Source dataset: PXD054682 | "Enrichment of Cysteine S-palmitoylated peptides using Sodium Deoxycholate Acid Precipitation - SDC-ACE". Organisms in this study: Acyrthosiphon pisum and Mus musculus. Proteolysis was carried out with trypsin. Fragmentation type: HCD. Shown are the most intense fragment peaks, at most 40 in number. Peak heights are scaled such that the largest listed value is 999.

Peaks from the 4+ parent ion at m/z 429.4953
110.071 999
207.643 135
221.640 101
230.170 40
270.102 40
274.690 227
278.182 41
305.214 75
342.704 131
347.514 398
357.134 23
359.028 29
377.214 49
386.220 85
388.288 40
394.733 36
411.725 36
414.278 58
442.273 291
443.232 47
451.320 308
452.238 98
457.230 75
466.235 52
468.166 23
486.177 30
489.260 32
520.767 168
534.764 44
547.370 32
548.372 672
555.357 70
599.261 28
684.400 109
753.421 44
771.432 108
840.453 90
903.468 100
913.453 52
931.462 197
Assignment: (+304.21)-HLESC(+57.02)HVPK(+304.21) (very high, 99%)
Modified residues: a TMTpro tag on the N-terminus, carbamidomethylation on C5 and a TMTpro tag on K9; Chemical formula: C63[13C]14H125N17[15N]4O20S; Monoisotopic mass: 1713.9482 Da; Error: +2.3 ppm; Taxon: Mus musculus; Neutral mass: 1713.952 Da
Peak annotations: 451.320 is y1 | 548.372 is y2 | 274.690 is y2++ | 442.273 is b1 | 221.640 is b1++ | 555.357 is b2 | 278.182 is b2++ | 684.400 is b3 | 342.704 is b3++ | 771.432 is b4 | 386.220 is b4++ | 931.462 is b5 | 466.235 is b5++ | 534.764 is b6++ | 753.421 is b4-H2O | 377.214 is b4-H2O++ | 913.453 is b5-H2O | 457.230 is b5-H2O++ | 414.278 is a1 | 903.468 is a5 | 110.071 is imm H | 305.214 is intact tag